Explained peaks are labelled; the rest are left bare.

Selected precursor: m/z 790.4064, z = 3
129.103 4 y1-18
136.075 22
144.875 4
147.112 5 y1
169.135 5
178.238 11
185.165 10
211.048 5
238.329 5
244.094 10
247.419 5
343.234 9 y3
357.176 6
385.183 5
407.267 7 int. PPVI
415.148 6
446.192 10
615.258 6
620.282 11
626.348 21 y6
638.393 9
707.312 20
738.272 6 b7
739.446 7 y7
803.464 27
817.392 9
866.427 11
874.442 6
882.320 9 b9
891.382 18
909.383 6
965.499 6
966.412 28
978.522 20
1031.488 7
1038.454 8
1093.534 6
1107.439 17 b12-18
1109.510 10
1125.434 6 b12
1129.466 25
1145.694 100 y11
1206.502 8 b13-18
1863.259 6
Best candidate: SPDHDDASGVGSVPPVIIPADPVK 0.90
Mods: none | Monoisotopic mass: 2368.1911 Da | Matched intensity: 36% | Bond coverage: 8 of 23 | Protein match: Uncharacterized protein LOC113502899 isoform X1 (LOC113502899, A0A7E5WI57) | Residues: 740-763 | Organism: Trichoplusia ni | Observed mass: 2368.197 Da | Order taken from the database: S1-A7, S8-G9, V10-S12, P14-I17, P19-D21, P22-V23

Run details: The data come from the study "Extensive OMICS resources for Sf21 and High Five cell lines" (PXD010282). The study's record names Spodoptera frugiperda and Trichoplusia ni. The sample: strain: High Five; material: cells; extract: tryptic peptides, high pH reversed-phase prefractionated; method: MaxQuant Andromeda peak list, HCD FTMS. The digesting enzyme was trypsin. Charge deconvolution was applied to those fragments whose charge was readable.